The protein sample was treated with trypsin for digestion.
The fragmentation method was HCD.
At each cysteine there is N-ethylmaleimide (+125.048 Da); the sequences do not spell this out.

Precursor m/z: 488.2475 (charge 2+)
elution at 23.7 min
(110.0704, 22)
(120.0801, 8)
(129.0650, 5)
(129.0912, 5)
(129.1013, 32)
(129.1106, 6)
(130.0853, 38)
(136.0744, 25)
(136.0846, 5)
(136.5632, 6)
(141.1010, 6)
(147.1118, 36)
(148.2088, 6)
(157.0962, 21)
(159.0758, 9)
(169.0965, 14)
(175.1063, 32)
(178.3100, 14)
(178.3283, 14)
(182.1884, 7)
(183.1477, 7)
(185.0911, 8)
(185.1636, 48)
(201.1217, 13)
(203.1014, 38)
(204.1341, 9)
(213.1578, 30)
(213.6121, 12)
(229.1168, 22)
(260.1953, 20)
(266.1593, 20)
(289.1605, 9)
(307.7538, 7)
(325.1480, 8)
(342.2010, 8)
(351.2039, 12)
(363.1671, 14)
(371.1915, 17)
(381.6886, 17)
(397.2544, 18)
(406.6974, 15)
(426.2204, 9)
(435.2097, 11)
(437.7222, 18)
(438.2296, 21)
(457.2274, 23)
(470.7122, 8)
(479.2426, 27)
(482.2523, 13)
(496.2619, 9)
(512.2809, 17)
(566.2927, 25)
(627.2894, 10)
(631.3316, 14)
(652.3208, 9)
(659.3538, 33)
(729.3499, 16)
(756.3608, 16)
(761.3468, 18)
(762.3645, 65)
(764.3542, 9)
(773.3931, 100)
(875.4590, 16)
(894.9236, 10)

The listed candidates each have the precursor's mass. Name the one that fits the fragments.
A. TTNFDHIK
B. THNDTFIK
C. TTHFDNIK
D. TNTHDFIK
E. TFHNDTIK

A

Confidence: near certain, 99%
Annotation:
- imm. H, 110.0704
- imm. F, 120.0801
- y1-H2O, 129.1013
- y1-NH3, 130.0853
- y1, 147.1118
- a2, 175.1063
- b2-H2O, 185.0911
- b2, 203.1014
- y2, 260.1953
- internal-TNF, 363.1671
- y3, 397.2544
- y7++, 437.7222
- precursor-H2O++, 479.2426
- y4, 512.2809
- y5, 659.3538
- y6-NH3, 756.3608
- y6, 773.3931